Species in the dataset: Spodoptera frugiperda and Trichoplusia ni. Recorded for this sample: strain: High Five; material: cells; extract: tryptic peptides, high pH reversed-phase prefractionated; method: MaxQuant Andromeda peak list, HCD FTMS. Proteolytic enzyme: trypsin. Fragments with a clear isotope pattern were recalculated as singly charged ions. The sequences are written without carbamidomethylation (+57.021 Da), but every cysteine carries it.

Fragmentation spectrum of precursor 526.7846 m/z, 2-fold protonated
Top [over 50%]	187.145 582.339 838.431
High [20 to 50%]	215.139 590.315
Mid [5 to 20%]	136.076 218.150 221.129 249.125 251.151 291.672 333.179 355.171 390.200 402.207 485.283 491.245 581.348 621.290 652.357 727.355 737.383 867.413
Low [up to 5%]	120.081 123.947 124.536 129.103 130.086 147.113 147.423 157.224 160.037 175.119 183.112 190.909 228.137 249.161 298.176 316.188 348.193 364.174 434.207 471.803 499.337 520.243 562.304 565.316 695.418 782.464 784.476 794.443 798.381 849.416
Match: TITFVTGN(deam)AK
Certainty: confident, 99%
Other contenders: -
Mods: deamidation on N8
Elemental formula: C47H77N11O16
Intensity explained: 61%
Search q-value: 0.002
Order taken from the database: T1-I2
Assignments: 147.113: y1 +K, 218.150: y2 +A, 333.179: y3 +N(deam), 390.200: y4 +G, 491.245: y5 +T, 590.315: y6 +V, 737.383: y7 +F, 838.431: y8 +T, 215.139: b2 +TI, 316.188: b3 +T, 129.103: y1-H2O, 130.086: y1-NH3, 298.176: b3-H2O, 187.145: a2, 221.129: int. TF-CO, 249.125: int. TF, 348.193: int. TFV, 120.081: imm F